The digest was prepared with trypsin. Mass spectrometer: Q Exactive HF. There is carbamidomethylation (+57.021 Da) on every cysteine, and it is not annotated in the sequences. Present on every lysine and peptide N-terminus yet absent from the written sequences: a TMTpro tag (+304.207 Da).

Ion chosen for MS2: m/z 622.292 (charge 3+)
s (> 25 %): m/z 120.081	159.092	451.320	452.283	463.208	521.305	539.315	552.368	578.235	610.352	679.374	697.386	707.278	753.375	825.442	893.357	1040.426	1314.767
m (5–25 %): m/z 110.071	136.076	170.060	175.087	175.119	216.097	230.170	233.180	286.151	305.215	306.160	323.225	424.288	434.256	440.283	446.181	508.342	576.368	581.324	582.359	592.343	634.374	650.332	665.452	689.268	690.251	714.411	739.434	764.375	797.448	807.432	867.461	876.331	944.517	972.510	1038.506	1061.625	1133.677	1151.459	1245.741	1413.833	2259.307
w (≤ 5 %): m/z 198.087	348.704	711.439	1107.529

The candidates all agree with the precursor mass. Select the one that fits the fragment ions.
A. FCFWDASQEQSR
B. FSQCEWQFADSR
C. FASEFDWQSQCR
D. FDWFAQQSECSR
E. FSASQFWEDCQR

Chosen: E (FSASQFWEDCQR).

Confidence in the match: confident
Labelled peaks: 120.081 is imm(F); 159.092 is imm(W); 175.119 is y1; 198.087 is int. SQ-H2O; 216.097 is int. SQ; 286.151 is y2-NH3; 305.215 is tag ion; 424.288 is a1; 446.181 is y3-NH3; 452.283 is b1; 463.208 is y3; 521.305 is b2-H2O; 539.315 is b2; 578.235 is y4; 582.359 is a3; 592.343 is b3-H2O; 610.352 is b3; 679.374 is b4-H2O; 689.268 is y5-H2O; 690.251 is y5-NH3; 697.386 is b4; 707.278 is y5; 797.448 is a5; 807.432 is b5-H2O; 825.442 is b5; 876.331 is y6-NH3; 893.357 is y6; 944.517 is a6; 972.510 is b6; 1040.426 is y7; 1151.459 is y8-NH3